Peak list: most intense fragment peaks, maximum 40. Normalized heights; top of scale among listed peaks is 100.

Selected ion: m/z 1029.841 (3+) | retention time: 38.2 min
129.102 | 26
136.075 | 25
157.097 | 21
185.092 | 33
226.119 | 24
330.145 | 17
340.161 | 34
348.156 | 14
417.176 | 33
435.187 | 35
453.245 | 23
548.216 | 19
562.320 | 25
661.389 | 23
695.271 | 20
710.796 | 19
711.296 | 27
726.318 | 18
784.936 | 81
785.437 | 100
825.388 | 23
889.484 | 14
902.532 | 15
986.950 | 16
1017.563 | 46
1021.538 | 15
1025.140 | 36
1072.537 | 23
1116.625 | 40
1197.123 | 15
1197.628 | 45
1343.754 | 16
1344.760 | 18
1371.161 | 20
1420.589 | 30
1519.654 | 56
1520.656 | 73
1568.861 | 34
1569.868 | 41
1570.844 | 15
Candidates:
#1 [Delta:H(2)C(2)]-ASYSMEPSHFEQVPQNLVDQIVSEKAK (outside chance, 35%)
#2 something else (favoured, 65%)
Ion assignments: 562.320 [y5] | 661.389 [y6] | 902.532 [y8] | 1017.563 [y9] | 1116.625 [y10] | 1343.754 [y12] | 1568.861 [y14] | 784.936 [y14(2+)] | 1197.123 [y21(2+)] | 185.092 [b2] | 348.156 [b3] | 435.187 [b4] | 695.271 [b6] | 1420.589 [b12] | 710.796 [b12(2+)] | 1519.654 [b13] | 129.102 [y1-18] | 330.145 [b3-18] | 417.176 [b4-18] | 548.216 [b5-18] | 157.097 [a2] | 226.119 [internal PQ] | 340.161 [internal PQN] | 453.245 [internal QVPQ] | 726.318 [internal PSHFEQ] | 136.075 [immonium Y] | 711.296 [b12(2+) M+1] | 785.437 [y14(2+) M+1] | 1344.760 [y12 M+1] | 1520.656 [b13 M+1] | 1569.868 [y14 M+1]

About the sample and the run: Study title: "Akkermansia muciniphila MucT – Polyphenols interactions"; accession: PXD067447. Sampled organism(s): Akkermansia muciniphila ATCC BAA-835. The sample: strain: MucT (ATCC BAA-835); material: cells; medium: basal medium; treatment: vehicle control; time: 21 h. Cleavage enzyme: trypsin. Acquisition: HCD on Orbitrap Exploris 480.